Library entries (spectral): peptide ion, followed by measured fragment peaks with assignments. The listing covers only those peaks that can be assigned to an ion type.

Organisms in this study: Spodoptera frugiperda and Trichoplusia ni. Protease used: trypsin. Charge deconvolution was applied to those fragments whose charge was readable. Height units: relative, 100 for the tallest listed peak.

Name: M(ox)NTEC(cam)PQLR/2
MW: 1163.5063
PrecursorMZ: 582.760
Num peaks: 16
133.043 17 Imm-C(cam)
158.091 10 y1-NH3
175.119 76 y1
198.087 26 b2-CH4SO
245.057 19 b2-NH3
262.085 40 b2
288.202 11 y2
363.131 9 b3
496.289 19 y4-NH3
513.314 100 y4
673.342 74 y5
784.373 12 y6-H2O
802.385 60 y6
885.422 13 y7-H2O
903.433 48 y7
1017.476 18 y8
Conf.: near certain

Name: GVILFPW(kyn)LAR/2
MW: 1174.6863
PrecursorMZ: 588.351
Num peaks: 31
120.081 33 Imm-F
129.102 40 a2
157.097 17 b2
157.133 3 int(LA-CO)
158.091 4 y1-NH3
175.119 29 y1
185.128 3 int(LA)
185.165 15 int(VI-CO)
199.180 20 int(IL-CO)
213.159 5 int(VI)
227.175 13 int(IL)
233.164 7 int(LF-CO)
246.155 4 y2
261.159 5 int(LF)
270.181 50 b3
288.134 13 int(PW(kyn))
304.164 8 int(W(kyn)L)
355.269 2 a4
359.241 4 y3
383.263 5 b4
397.219 3 y6++
401.218 8 int(PW(kyn)L)
472.255 3 int(PW(kyn)LA)
532.289 13 y4-NH3
549.313 6 y4
629.340 7 y5-NH3
646.365 100 y5
776.407 4 y6-NH3
793.434 67 y6
906.518 46 y7
1019.603 7 y8
Conf.: very likely

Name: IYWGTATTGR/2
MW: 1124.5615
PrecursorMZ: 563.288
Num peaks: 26
136.076 100 Imm-Y
155.082 7 int(TA-H2O)
158.092 5 y1-NH3
159.077 4 int(GT)
159.092 72 Imm-W
173.092 4 int(TA)
175.119 18 y1
232.141 5 y2
244.110 4 int(WG)
249.160 66 a2
277.154 16 b2
316.162 5 y3-NH3
322.157 8 int(YW-CO)
333.188 5 y3
350.149 5 int(YW)
417.205 4 y4-NH3
434.235 13 y4
505.274 17 y5
603.287 5 b5-H2O
606.322 18 y6
621.299 16 b5
645.332 8 y7-H2O
663.342 86 y7
831.408 11 y8-H2O
849.421 100 y8
1012.484 14 y9
Conf.: near certain

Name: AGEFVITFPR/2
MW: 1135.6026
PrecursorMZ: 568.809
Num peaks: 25
120.081 100 Imm-F
129.066 35 b2
158.092 6 y1-NH3
175.119 43 y1
187.071 15 int(GE)
197.129 8 int(IT-H2O)
215.139 9 int(IT)
219.149 17 int(FV-CO)
230.113 8 a3
247.145 10 int(FV)
249.123 10 int(TF)
255.145 37 y2-NH3
258.108 45 b3
272.172 18 y2
277.118 21 int(EF)
334.140 14 int(GEF)
377.181 9 a4
402.213 7 y3-NH3
405.176 12 b4
419.240 18 y3
520.288 54 y4
615.362 12 y5-H2O
633.372 99 y5
732.440 57 y6
879.507 34 y7
Conf.: near certain